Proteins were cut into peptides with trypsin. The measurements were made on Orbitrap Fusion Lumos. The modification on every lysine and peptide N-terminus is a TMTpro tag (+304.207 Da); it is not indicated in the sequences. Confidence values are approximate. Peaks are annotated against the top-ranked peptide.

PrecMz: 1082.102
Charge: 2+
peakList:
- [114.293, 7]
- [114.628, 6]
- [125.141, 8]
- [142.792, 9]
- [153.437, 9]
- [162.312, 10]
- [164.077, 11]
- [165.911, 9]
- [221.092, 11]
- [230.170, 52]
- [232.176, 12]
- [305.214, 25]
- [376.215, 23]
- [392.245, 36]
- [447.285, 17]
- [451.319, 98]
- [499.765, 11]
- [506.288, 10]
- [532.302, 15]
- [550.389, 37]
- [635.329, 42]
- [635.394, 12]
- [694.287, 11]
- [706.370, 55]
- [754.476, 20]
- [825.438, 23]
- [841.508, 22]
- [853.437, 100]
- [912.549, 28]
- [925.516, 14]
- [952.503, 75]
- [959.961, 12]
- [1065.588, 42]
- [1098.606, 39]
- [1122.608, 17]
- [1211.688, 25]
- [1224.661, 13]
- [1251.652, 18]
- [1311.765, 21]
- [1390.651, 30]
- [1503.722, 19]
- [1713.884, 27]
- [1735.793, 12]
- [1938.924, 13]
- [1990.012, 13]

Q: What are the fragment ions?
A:
- y1 +K, 451.319
- y2 +V, 550.389
- y4 +GF, 754.476
- y5 +S, 841.508
- y6 +A, 912.549
- y8 +GE, 1098.606
- y9 +L, 1211.688
- b1 +S, 392.245
- b3 +GG, 506.288
- b4 +E, 635.329
- b5 +A, 706.370
- b6 +F, 853.437
- b7 +V, 952.503
- b8 +L, 1065.588
- b9 +G, 1122.608
- b10 +E, 1251.652
- a6, 825.438
- intact tag, 305.214

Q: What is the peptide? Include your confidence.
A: SGGEAFVLGEASGFVK
Probability correct: 99%
Other possibilities: none found

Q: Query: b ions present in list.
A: b1, b3, b4, b5, b6, b7, b8, b9 and b10.

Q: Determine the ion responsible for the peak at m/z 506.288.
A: At m/z 506.288 the ion is b3, which denotes the first 3 residues (SGG), charge 1+.

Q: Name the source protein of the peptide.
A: Sorting nexin (Snx18, Q8C788), residues 229 to 244.